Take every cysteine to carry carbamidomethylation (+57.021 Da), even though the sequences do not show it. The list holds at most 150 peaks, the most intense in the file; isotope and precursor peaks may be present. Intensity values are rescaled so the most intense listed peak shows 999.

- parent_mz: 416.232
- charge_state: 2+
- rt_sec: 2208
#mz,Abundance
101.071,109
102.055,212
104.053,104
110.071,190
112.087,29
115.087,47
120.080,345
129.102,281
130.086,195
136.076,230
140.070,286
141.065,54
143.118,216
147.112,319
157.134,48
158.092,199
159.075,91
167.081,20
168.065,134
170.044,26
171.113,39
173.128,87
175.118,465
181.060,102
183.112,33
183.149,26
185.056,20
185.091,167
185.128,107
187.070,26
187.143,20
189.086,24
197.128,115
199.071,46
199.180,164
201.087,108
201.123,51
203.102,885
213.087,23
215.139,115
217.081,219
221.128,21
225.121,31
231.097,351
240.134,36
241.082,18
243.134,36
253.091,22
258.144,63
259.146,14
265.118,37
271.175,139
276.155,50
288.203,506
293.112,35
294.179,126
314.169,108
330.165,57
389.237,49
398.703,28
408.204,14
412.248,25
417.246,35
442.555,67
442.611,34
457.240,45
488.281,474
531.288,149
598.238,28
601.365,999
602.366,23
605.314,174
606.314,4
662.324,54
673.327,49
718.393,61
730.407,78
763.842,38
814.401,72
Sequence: TELAELR
Confidence: very high, 98%
Mods: none
Formula: C35H62N10O13
Calculated monoisotopic mass: 830.4498 Da
Bonds covered: 5 of 6
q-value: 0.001
Matched peaks:
175.118	y1
288.203	y2
488.281	y4
601.365	y5
730.407	y6
231.097	b2
158.092	y1-NH3
271.175	y2-NH3
213.087	b2-H2O
203.102	a2
157.134	internal LA-CO
185.128	internal LA
201.087	internal AE
215.139	internal EL-CO
225.121	internal EL-H2O
243.134	internal EL
314.169	internal ELA
102.055	E immonium
112.087	R-NH3 immonium
602.366	y5 iso1

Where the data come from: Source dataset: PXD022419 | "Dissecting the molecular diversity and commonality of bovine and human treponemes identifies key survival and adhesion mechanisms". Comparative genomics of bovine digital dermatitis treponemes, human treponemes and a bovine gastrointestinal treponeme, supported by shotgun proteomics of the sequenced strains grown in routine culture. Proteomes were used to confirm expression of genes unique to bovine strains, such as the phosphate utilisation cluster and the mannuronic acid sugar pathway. Experimental condition: material: cell pellet. Proteins were proteolysed with trypsin. The peptides were measured on Q Exactive.